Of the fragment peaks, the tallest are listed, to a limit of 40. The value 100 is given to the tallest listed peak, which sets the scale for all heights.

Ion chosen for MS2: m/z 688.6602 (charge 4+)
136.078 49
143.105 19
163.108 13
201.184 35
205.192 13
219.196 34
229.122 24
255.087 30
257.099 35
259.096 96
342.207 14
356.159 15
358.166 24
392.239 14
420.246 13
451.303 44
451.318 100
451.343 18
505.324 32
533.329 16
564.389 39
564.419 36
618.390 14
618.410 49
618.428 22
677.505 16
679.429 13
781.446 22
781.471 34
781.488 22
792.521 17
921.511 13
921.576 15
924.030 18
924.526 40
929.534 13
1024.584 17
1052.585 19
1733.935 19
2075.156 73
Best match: [iTRAQ8plex]-SLLYIETADRPGLLVEIIK[iTRAQ8plex] - 90%
Modified residues: an iTRAQ 8-plex tag on the N-terminus and an iTRAQ 8-plex tag on K19 | Calculated mass: 2750.6407 Da | Neutral mass: 2750.612 Da | Order not fixed by the main ion series: E6-L13, V15-E16
Fragment annotation: 136.078 = Imm-Y | 392.239 = b1 | 451.318 = y1 | 505.324 = b2 | 564.389 = y2 | 618.410 = b3 | 781.471 = b4 | 924.030 = b14++ | 924.526 = b14++ isotope | 929.534 = y14++ | 1733.935 = b13 | 2075.156 = b16

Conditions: Species: Arachis hypogaea. The sample: run type: fraction series; material: shell; extract: high-pH reversed-phase peptide fraction; itraq channels: mixed treatment conditions. For digestion, trypsin was used. Spectrometer: TripleTOF 5600.